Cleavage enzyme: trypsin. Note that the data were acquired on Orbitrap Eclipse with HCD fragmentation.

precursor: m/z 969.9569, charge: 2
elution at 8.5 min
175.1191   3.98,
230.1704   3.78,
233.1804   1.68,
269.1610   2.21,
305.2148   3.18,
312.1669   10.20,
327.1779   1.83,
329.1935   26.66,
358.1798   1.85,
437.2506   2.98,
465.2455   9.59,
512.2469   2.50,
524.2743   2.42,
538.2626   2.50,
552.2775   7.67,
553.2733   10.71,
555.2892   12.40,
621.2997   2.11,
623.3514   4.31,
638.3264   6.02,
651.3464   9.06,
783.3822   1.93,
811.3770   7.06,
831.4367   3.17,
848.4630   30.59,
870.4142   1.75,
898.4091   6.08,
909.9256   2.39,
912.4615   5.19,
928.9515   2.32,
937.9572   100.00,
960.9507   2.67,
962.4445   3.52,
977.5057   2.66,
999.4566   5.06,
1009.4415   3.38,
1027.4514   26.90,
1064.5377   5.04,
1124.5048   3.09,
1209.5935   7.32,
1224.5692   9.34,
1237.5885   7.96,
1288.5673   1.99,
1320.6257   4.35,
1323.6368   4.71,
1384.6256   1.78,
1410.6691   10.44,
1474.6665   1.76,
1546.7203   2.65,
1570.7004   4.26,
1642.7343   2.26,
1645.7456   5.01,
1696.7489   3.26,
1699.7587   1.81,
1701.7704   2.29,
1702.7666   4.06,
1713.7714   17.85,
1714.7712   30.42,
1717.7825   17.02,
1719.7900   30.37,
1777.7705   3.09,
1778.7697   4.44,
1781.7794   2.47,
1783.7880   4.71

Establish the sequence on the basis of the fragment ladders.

Precursor at m/z 969.9569 and 2+, hence neutral mass 1937.899 Da.

The y ladder begins at 19.018 (water plus a proton) and is read from the C-terminus:
y1 175.1191: +156.1013 = R
y3 329.1935: +154.0744 = a gap that could be G + P
y5 555.2892: +226.0957 = a gap that could be E + P
y 912.4615: +357.1723 = a stretch that the mass alone does not identify
y 1288.5673: +376.1058 = a stretch that the mass alone does not identify
y 1474.6665: +186.0992 = a gap that could be W, or S + V
The last y ion falls 464.24 short of MH+, which corresponds to C(+57.02) with the terminal +304.21

From the N-terminus, the b series, with one proton (1.007) as its origin:
b1 465.2455: +464.2382 = C(+57.02) with the terminal +304.21
b2 552.2775: +87.0320 = S
b3 651.3464: +99.0689 = V
b4 811.3770: +160.0306 = C(+57.02)
b5 898.4091: +87.0321 = S
b6 1027.4514: +129.0423 = E
b7 1124.5048: +97.0534 = P
b8 1237.5885: +113.0837 = L/I
b9 1384.6256: +147.0371 = M(+15.99)

Partial sequence: [+304.2071]-C[+57.0215]SVC[+57.0215]SEPLM[+15.9949][gap 226.0957][gap 154.0744]R. Each L may be isoleucine.

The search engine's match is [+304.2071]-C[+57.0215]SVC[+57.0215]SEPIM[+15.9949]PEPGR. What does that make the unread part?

226.0957 Da is PE, whose residues add up to 226.095.
154.0744 Da is PG, whose residues add up to 154.074.
Calculated mass 1937.897 Da; observed 1937.899 Da.

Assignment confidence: secure
Ion assignments:
175.1191	y1+
305.2148	cleaved tag
312.1669	y3-NH3+
329.1935	y3+
358.1798	int PIM[+15.9949]
437.2506	a1+
465.2455	b1+
512.2469	y9-H2O++
538.2626	y5-NH3+
552.2775	b2+
555.2892	y5+
623.3514	a3+
638.3264	y6-CH4SO+
651.3464	b3+
783.3822	a4+
811.3770	b4+
848.4630	y8-CH4SO+
870.4142	a5+
898.4091	b5+
912.4615	y8+
937.9572	parent-CH4SO++
960.9507	parent-H2O++
977.5057	y9-CH4SO+
999.4566	a6+
1009.4415	b6-H2O+
1027.4514	b6+
1064.5377	y10-CH4SO+
1124.5048	b7+
1209.5935	a8+
1224.5692	y11-CH4SO+
1237.5885	b8+
1288.5673	y11+
1320.6257	b9-CH4SO+
1323.6368	y12-CH4SO+
1384.6256	b9+
1410.6691	y13-CH4SO+
1474.6665	y13+
1546.7203	b11-CH4SO+